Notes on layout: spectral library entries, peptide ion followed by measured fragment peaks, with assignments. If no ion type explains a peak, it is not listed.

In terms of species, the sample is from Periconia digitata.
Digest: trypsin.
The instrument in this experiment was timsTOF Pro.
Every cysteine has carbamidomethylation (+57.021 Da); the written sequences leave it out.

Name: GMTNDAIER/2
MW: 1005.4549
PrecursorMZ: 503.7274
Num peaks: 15
301.111 1 int NDA
304.164 2 y2
331.120 4 int TND
400.690 1 y7-H2O++
417.240 7 y3
488.277 24 y4
501.167 4 b5-H2O
573.185 2 b6-NH3
603.307 42 y5
700.327 6 y6-NH3
717.347 59 y6
800.384 3 y7-H2O
801.369 6 y7-NH3
818.395 100 y7
931.416 7 y8-H2O
Certainty: 99%

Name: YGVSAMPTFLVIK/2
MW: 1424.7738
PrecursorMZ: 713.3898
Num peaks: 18
320.158 3 b3
389.183 5 b4-H2O
407.191 5 b4
450.231 2 a5
474.780 2 y8++
478.236 10 b5
558.323 4 int PTFLV
591.266 6 b6-H2O
609.260 13 b6
619.406 2 y5
720.458 5 y6
799.501 2 y7-H2O
817.513 100 y7
948.553 45 y8
1019.593 22 y9
1106.622 68 y10
1262.700 4 y12
1425.764 21 prec
Certainty: 99%